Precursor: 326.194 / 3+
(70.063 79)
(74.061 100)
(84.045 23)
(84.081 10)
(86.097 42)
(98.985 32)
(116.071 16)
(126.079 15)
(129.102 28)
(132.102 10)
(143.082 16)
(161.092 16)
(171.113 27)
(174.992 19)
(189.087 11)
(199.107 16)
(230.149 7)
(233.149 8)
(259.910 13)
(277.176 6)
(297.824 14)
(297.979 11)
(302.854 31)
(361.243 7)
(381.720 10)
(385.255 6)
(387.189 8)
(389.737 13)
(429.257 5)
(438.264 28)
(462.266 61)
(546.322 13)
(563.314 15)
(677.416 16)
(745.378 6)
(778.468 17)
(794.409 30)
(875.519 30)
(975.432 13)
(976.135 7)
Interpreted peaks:
y1 +L	132.102
y2 +T	233.149
y3 +K	361.243
y6 +STK	677.416
y7 +T	778.468
y7++	389.737
y8 +P	875.519
y8++	438.264
b2 +TP	199.107
b4 +TS	387.189
y8-H2O++	429.257
a1	74.061
a2	171.113
int(TS-CO)	161.092
int(TS)	189.087
int(TK)	230.149
imm P	70.063
imm K-NH3	84.081
imm L/I	86.097
Suggested sequence: TPTSTKKTL (almost certain)
PTMs: none
Share of listed intensity explained: 54%
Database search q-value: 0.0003
Source protein: BMP-2-inducible protein kinase (BMP2K, Q9NSY1)
Protein positions: 1000-1008
Observed mass: 975.560 Da

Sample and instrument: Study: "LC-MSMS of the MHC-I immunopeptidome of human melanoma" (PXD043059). Sample species: Homo sapiens. Recorded for this sample: extract: MHC class I immunoprecipitated peptides. Digestion protocol: none (no protease). Instrument for these spectra: orbitrap.